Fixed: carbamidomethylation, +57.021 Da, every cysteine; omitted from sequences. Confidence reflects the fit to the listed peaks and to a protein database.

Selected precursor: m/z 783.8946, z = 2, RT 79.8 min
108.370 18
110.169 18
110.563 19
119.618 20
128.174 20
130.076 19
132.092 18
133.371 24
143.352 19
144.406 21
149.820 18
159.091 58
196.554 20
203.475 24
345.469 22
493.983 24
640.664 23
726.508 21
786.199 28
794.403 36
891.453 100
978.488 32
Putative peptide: LTWSTSPPSTNTFK
Assignment confidence: 60%
Next best: other 40%
Precursor neutral mass: 1565.775 Da
Matched peaks:
108.370 18 unassigned
110.169 18 unassigned
110.563 19 unassigned
119.618 20 unassigned
128.174 20 unassigned
130.076 19 unassigned
132.092 18 unassigned
133.371 24 unassigned
143.352 19 unassigned
144.406 21 unassigned
149.820 18 unassigned
159.091 58 imm(W)
196.554 20 unassigned
203.475 24 unassigned
345.469 22 unassigned
493.983 24 unassigned
640.664 23 unassigned
726.508 21 unassigned
786.199 28 unassigned
794.403 36 y7
891.453 100 y8
978.488 32 y9

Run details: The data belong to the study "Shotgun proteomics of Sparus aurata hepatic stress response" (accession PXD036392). The origin of the sample is Sparus aurata. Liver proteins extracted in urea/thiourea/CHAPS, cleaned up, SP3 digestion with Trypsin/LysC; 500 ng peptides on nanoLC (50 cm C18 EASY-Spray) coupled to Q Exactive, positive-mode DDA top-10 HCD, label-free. Sample details: material: liver; trial: net handling; time: 45 days. enzyme=trypsin. Instrument for these spectra: Q Exactive.